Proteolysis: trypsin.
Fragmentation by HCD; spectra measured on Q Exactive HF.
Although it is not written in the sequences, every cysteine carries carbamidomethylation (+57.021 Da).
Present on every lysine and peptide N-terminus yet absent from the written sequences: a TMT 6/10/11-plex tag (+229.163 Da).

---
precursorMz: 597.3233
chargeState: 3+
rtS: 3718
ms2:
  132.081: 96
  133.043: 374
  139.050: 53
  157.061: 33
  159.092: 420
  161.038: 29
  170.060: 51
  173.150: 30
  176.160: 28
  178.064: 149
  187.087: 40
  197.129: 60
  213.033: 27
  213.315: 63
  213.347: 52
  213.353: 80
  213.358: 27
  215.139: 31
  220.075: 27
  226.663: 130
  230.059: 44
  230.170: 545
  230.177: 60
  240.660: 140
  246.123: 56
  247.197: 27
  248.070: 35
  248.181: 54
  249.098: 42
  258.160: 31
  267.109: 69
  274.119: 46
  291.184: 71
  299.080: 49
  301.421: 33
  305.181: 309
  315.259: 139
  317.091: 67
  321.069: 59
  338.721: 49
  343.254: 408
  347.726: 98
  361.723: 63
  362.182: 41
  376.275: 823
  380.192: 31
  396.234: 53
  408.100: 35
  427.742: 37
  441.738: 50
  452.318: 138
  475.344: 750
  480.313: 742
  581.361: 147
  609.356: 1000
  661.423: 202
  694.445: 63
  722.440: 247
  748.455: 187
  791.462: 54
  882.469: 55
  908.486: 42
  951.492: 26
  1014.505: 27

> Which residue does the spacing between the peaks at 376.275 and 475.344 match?
The gap comes to 99.069. The residue that fits is valine (V), residue mass 99.068.

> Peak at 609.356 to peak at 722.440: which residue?
The observed gap, 113.084, agrees with the residue mass of leucine or isoleucine (L/I), 113.084.

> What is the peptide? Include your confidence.
LHEICCSWVK (99%)

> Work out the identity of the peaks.
376.275 y1 +K; 475.344 y2 +V; 661.423 y3 +W; 748.455 y4 +S; 908.486 y5 +C; 343.254 b1 +L; 480.313 b2 +H; 240.660 b2^2; 609.356 b3 +E; 305.181 b3^2; 722.440 b4 +I; 361.723 b4^2; 882.469 b5 +C; 441.738 b5^2; 315.259 a1; 452.318 a2; 581.361 a3; 694.445 a4; 220.075 int(CS-28); 230.059 int(CS-18); 246.123 int(SW-28); 248.070 int(CS); 249.098 int(HE-18); 267.109 int(HE); 274.119 int(SW); 321.069 int(CC); 362.182 int(HEI-18); 380.192 int(HEI); 408.100 int(CCS); 133.043 imm C(cam); 159.092 imm W; 230.170 cleaved tag

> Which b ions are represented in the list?
b1, b2, b3, b4 and b5.

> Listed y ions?
y1, y2, y3, y4 and y5.

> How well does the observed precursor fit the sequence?
Calculated m/z: 597.3213; error: +3.3 ppm.

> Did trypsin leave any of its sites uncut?
No.